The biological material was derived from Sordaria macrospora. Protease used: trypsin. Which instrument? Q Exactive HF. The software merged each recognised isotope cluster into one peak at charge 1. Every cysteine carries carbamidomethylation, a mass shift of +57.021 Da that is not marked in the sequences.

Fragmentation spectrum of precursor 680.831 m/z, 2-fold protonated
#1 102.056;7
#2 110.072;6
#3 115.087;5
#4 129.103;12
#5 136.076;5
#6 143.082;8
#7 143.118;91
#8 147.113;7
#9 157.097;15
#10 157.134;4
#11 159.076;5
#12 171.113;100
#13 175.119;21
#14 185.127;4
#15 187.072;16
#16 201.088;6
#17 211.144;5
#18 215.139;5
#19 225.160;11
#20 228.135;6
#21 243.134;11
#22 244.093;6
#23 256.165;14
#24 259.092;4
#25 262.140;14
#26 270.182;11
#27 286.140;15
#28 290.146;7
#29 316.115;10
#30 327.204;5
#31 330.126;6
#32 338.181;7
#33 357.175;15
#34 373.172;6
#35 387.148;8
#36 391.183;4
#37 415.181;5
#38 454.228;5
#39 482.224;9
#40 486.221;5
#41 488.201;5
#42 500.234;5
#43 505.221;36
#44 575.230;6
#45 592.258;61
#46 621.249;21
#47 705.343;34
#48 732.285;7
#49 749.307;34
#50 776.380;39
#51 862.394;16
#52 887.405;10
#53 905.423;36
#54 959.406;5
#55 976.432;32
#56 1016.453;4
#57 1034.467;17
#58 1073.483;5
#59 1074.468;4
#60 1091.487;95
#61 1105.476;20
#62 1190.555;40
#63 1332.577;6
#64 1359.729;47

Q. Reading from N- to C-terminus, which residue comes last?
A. Lysine (K)

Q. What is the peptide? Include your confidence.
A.
#1 AVVGEEALSNEDK	secure

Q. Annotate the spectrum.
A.
* 171.11 = b2
* 1091.49 = y10
* 143.12 = a2
* 592.26 = y5
* 1190.56 = y11
* 776.38 = y7
* 505.22 = y4
* 905.42 = y8
* 705.34 = y6
* 1034.47 = y9
* 187.07 = GE internal
* 157.10 = VG internal
* 286.14 = VGE internal
* 262.14 = y2
* 256.17 = VVG internal
* 129.10 = y1-H2O
* 270.18 = b3
* 887.41 = y8-H2O
* 316.12 = GEE internal
* 147.11 = y1
* 102.06 = immonium E
* 244.09 = NE internal
* 201.09 = EA internal
* 373.17 = y3-H2O
* 575.23 = y5-NH3
* 488.20 = y4-NH3
* 327.20 = b4
* 415.18 = VGEE internal
* 1073.48 = y10-H2O
* 159.08 = GE-CO internal
* 1074.47 = y10-NH3
* 185.13 = AL internal
* 1016.45 = y9-H2O
* 391.18 = y3
* 157.13 = AL-CO internal
* 259.09 = EE internal

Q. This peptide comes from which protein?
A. Vacuolar proton pump subunit B (SMACR_06242, A0A8S8ZRD6), residues 412 to 424.

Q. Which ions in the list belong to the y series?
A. y1, y2, y3, y4, y5, y6, y7, y8, y9, y10 and y11.

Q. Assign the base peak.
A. The peak at m/z 171.113 is b2: the first 2 residues (AV), charge 1+.